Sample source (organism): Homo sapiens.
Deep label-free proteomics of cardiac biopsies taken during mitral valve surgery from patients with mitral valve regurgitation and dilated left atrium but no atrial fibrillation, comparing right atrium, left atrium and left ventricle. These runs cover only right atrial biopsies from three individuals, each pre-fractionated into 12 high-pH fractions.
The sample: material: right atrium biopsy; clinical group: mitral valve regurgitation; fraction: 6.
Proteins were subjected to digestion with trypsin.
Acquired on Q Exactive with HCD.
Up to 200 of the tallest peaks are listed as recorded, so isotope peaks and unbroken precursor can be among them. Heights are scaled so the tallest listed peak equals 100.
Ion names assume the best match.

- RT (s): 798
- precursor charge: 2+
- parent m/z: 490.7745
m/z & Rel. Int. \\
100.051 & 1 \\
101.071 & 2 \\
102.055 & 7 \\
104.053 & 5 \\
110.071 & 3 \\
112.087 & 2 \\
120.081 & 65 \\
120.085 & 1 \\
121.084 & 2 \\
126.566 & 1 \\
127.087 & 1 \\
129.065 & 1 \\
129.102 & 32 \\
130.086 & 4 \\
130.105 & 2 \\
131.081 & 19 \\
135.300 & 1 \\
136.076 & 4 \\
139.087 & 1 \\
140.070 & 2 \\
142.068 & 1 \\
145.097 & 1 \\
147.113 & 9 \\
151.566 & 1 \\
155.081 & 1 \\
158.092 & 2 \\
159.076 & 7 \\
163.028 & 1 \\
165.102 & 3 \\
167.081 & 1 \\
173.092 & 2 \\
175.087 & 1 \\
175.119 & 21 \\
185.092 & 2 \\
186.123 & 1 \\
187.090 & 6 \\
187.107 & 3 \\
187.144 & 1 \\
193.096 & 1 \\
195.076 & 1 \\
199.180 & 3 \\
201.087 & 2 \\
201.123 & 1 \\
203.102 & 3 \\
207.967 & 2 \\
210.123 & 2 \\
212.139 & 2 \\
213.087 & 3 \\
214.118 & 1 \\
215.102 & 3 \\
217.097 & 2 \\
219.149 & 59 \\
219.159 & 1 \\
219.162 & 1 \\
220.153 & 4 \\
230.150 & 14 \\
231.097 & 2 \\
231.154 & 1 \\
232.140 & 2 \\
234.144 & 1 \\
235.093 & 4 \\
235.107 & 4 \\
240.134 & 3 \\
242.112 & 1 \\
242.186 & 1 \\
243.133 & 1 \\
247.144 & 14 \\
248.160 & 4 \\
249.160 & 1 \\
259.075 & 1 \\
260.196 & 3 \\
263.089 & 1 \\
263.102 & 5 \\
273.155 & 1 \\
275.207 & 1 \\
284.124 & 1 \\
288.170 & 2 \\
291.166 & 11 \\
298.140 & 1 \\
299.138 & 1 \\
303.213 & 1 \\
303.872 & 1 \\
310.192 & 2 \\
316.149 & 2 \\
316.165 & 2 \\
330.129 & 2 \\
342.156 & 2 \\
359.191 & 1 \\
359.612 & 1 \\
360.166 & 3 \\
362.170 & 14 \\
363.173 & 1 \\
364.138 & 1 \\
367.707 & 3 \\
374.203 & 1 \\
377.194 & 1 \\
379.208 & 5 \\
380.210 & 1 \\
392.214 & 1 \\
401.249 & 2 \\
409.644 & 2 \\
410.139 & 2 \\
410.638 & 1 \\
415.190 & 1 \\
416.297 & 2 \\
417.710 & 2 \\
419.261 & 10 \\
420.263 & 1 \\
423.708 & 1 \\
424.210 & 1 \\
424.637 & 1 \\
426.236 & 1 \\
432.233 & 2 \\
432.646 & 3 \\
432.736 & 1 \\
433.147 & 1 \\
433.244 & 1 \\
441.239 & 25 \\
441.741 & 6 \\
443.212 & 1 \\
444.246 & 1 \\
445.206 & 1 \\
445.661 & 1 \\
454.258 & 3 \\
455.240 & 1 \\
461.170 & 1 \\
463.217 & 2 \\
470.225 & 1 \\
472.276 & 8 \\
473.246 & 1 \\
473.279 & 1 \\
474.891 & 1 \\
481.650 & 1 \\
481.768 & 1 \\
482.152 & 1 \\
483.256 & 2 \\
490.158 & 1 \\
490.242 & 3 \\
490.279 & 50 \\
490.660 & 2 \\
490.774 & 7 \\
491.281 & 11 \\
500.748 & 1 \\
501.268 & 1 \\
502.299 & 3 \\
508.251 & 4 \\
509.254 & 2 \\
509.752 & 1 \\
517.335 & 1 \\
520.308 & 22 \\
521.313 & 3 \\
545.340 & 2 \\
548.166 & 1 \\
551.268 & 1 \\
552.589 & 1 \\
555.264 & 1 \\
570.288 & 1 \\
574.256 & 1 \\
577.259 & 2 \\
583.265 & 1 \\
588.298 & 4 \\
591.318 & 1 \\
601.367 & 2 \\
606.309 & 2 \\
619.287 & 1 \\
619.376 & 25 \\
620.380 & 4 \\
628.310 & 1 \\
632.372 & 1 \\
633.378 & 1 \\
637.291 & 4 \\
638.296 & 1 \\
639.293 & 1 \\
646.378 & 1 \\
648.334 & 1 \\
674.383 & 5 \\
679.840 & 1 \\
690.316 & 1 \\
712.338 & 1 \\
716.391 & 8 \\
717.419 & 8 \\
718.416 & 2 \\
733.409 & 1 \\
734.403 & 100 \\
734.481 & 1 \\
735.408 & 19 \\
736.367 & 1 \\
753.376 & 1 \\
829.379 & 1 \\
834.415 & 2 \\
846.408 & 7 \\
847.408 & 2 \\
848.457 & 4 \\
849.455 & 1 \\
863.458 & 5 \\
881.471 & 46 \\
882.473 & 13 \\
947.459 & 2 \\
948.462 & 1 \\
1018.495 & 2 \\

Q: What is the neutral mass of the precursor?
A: 979.534 Da = 2 × (m/z − 1.00728).

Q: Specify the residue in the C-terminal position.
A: It is lysine (K).

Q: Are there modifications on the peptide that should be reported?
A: The answer is no.

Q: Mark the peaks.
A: 147.113 is y1 | 234.144 is y2 | 291.166 is y3 | 419.261 is y4 | 520.308 is y5 | 619.376 is y6 | 310.192 is y6^2+ | 734.403 is y7 | 367.707 is y7^2+ | 881.471 is y8 | 441.239 is y8^2+ | 247.144 is b2 | 362.170 is b3 | 374.203 is b7^2+ | 129.102 is y1-H2O | 130.086 is y1-NH3 | 273.155 is y3-H2O | 401.249 is y4-H2O | 502.299 is y5-H2O | 601.367 is y6-H2O | 716.391 is y7-H2O | 359.191 is y7-NH3^2+ | 863.458 is y8-H2O | 432.233 is y8-H2O^2+ | 219.149 is a2 | 481.768 is precursor-H2O^2+ | 490.774 is precursor^2+ | 186.123 is internal KG | 187.107 is internal DV-CO | 201.123 is internal VT | 212.139 is internal TK-H2O | 215.102 is internal DV | 230.150 is internal TK | 235.107 is internal FD-CO | 263.102 is internal FD | 298.140 is internal DVT-H2O | 316.149 is internal DVT | 444.246 is internal DVTK | 463.217 is internal FDVT | 120.081 is Imm-F | 121.084 is Imm-F 13C | 130.105 is y1-H2O 13C | 220.153 is a2 13C | 231.154 is internal TK 13C | 363.173 is b3 13C | 420.263 is y4 13C | 432.736 is y8-H2O^2+ 13C | 441.741 is y8^2+ 13C | 521.313 is y5 13C | 620.380 is y6 13C | 735.408 is y7 13C | 882.473 is y8 13C

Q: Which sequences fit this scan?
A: VFDVTKGSK
Chance of being right: 99%

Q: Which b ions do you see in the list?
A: b2, b3 and b7.

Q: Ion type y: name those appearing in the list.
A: y1, y2, y3, y4, y5, y6, y7 and y8.